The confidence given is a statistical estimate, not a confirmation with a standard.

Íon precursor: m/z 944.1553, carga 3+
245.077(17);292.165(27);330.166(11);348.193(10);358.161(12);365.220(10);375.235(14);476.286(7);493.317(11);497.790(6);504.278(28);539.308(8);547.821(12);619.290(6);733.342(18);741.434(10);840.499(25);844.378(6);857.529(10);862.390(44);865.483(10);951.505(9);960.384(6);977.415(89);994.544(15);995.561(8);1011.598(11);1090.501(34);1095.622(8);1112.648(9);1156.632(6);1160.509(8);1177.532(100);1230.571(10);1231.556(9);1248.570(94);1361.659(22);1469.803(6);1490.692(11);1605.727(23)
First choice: IAYKPPAVK(carb)TIDEIASIDENDESLR [0.90]
Modified residues: carbamylation on K9 | Calculated mass: 2829.4396 Da | Precursor mass error: +1.6 ppm | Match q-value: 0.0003 | Species: Dreissena polymorpha | Order not shown by the fragments: I1-Y3, P5-A7, N20-D21, S23-R25
Annotation: int. DE (245.077), int. YK (292.165), int. TID (330.166), b3 (348.193), int. IDE (358.161), int. PPAV (365.220), y3 (375.235), b4 (476.286), b9-NH3 2+ (497.790), y4 (504.278), b10-H2O 2+ (547.821), y6 (733.342), b7 (741.434), b8 (840.499), y7-H2O (844.378), y7 (862.390), y8-NH3 (960.384), y8 (977.415), b9 (1011.598), y9 (1090.501), b10-NH3 (1095.622), b10 (1112.648), y10-NH3 (1160.509), y10 (1177.532), y11-H2O (1230.571), y11 (1248.570), y12 (1361.659), b13 (1469.803), y13 (1490.692), y14 (1605.727)

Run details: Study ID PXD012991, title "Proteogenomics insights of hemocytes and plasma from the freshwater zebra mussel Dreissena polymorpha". The sample material stems from Dreissena polymorpha. Protein digestion was performed with trypsin. Run on Q Exactive.